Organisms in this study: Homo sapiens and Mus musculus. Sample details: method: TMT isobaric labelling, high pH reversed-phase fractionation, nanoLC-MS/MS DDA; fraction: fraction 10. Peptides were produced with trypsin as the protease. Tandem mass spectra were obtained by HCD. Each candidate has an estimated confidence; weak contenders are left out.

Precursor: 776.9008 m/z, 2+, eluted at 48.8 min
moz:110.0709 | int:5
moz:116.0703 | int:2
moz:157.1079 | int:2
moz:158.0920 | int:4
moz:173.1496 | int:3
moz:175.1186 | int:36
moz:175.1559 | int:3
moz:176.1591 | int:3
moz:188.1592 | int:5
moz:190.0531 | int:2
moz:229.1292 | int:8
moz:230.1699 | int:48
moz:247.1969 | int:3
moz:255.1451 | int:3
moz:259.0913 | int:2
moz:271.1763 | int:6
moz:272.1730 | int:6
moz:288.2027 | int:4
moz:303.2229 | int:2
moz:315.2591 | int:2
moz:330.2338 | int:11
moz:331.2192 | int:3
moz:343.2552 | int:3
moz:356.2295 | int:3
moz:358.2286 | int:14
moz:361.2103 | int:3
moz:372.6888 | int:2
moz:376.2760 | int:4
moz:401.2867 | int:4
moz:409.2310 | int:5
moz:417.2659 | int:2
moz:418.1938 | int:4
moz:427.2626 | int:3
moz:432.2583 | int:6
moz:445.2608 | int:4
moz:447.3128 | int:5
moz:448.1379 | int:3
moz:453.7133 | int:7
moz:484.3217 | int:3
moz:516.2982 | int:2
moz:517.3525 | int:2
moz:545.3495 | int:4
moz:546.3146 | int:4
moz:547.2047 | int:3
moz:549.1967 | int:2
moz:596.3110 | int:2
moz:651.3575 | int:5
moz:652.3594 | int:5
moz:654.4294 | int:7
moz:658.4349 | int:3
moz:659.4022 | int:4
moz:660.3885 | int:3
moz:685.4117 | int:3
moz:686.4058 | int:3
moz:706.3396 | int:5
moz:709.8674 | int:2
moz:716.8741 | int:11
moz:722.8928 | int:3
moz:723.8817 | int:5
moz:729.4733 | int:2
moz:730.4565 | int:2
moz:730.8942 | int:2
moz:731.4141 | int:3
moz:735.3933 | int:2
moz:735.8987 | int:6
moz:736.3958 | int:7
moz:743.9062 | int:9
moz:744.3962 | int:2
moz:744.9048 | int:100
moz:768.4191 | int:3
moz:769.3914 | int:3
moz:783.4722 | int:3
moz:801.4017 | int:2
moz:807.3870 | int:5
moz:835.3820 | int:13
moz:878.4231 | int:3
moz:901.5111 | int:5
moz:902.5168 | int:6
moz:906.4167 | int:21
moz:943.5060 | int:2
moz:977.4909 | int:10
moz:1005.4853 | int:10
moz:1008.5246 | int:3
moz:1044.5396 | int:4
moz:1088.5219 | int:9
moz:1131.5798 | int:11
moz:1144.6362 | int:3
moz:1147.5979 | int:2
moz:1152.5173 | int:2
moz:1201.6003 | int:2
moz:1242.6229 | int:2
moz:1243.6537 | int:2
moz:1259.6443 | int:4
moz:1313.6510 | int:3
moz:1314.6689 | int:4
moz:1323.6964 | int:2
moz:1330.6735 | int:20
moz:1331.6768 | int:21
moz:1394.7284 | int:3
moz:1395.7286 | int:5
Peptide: (+229.16)-QSTC(+57.02)EAVM(+15.99)ILR (prob. 0.99)
Share of listed intensity explained: 54%
Bond coverage: 9 of 10
Ion assignments:
ion	m/z
y1-H2O	157.1079
y1-NH3	158.0920
y1	175.1186
tag ion	230.1699
y2-NH3	271.1763
y2	288.2027
a1	330.2338
b1	358.2286
y3	401.2867
a2	417.2659
b2	445.2608
y4-CH4SO	484.3217
y6-CH4SO	654.4294
b4	706.3396
precursor-CH4SO²⁺	744.9048
y7-CH4SO	783.4722
a5	807.3870
b5	835.3820
a6	878.4231
b6	906.4167
y8-CH4SO	943.5060
a7	977.4909
b7	1005.4853
b8-CH4SO	1088.5219
y10-CH4SO	1131.5798
b8	1152.5173
b9-CH4SO	1201.6003